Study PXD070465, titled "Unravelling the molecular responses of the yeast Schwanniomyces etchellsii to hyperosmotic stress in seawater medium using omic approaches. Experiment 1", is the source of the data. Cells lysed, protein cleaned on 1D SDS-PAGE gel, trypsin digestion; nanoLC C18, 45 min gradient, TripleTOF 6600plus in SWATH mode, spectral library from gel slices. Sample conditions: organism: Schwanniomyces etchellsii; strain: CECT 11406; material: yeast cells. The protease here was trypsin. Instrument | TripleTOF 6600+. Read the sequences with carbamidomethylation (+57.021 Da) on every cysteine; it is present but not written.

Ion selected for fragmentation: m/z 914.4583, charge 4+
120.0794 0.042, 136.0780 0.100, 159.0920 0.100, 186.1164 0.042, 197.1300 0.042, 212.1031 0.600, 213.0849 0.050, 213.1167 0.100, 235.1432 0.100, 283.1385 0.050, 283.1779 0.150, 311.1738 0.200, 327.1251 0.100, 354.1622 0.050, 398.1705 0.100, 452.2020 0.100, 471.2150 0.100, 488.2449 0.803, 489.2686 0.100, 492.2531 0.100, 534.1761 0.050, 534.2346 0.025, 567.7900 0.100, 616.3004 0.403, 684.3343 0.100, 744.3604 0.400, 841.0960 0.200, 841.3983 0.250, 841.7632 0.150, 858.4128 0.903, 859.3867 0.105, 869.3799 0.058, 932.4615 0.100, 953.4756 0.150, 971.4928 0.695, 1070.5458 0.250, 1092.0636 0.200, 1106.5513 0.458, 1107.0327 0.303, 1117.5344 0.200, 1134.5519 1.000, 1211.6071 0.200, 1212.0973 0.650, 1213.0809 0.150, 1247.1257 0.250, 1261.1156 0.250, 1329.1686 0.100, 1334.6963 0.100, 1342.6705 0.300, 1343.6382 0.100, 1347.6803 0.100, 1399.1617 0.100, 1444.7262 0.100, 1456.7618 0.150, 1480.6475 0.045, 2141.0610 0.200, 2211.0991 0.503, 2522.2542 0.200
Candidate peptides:
1. WTNERNPNAIVLRPEDFSAPNVYLNQQPSER, 0.90
Modified residues: none
Monoisotopic mass: 3653.7975 Da
Precursor mass error: +1.8 ppm
Bond coverage: 11 of 30
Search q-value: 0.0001
Observed mass: 3653.804 Da
Order not fixed by the main ion series: W1-D16, F17-S18, P28-R31
Matched peaks: y9 at 1134.55, y7 at 858.41, y4 at 488.24, y8 at 971.49, internal NP at 212.10, b19 at 2211.10, y5 at 616.30, y6 at 744.36, b23 2+ at 1342.67, b22 2+ at 1261.12, b18 2+ at 1070.55, internal PNV at 311.17, b22 3+ at 841.10, y9-NH3 at 1117.53, b21 2+ at 1211.61, b16 2+ at 953.48, imm Y at 136.08, imm W at 159.09, y4-NH3 at 471.22, y9 2+ at 567.79, y11 at 1347.68, y12 at 1444.73, internal PNA at 283.14, imm F at 120.08